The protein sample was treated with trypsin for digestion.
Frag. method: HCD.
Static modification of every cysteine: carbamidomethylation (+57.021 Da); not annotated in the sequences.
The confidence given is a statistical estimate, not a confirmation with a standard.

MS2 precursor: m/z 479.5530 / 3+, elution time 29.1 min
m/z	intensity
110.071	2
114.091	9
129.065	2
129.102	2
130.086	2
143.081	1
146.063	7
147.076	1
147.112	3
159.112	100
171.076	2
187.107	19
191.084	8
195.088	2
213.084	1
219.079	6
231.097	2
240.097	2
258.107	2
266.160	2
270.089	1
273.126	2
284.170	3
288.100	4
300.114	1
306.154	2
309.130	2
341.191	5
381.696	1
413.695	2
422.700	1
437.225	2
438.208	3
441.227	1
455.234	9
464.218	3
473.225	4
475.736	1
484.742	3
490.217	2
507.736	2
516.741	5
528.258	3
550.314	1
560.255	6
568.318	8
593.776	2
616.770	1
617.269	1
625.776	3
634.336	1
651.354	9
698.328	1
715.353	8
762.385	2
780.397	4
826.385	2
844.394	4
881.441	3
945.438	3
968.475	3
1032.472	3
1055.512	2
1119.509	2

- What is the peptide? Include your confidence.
  SVMSSTEM[+15.9949]INGHK
Conf.: 99%

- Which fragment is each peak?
  * 110.071 = imm. H
* 129.102 = y1-H2O
* 130.086 = y1-NH3
* 147.112 = y1
* 159.112 = a2
* 187.107 = b2
* 191.084 = internal-MS-CO
* 195.088 = internal-GH
* 213.084 = internal-TE-H2O
* 219.079 = internal-MS
* 231.097 = internal-TE
* 266.160 = y2-H2O
* 284.170 = y2
* 309.130 = internal-NGH
* 341.191 = y3
* 413.695 = y7-H2O^2
* 422.700 = y7^2
* 437.225 = y4-H2O
* 438.208 = y4-NH3
* 441.227 = y8-CH4SO^2
* 455.234 = y4
* 464.218 = y8-H2O^2
* 473.225 = y8^2
* 484.742 = y9-CH4SO^2
* 507.736 = y9-H2O^2
* 516.741 = y9^2
* 528.258 = y10-CH4SO^2
* 560.255 = y10^2
* 568.318 = y5
* 593.776 = y11-CH4SO^2
* 616.770 = y11-H2O^2
* 617.269 = y11-NH3^2
* 625.776 = y11^2
* 651.354 = y6-CH4SO
* 698.328 = y6-NH3
* 715.353 = y6
* 780.397 = y7-CH4SO
* 826.385 = y7-H2O
* 844.394 = y7
* 881.441 = y8-CH4SO
* 945.438 = y8
* 968.475 = y9-CH4SO
* 1032.472 = y9
* 1055.512 = y10-CH4SO
* 1119.509 = y10

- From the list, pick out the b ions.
  b2.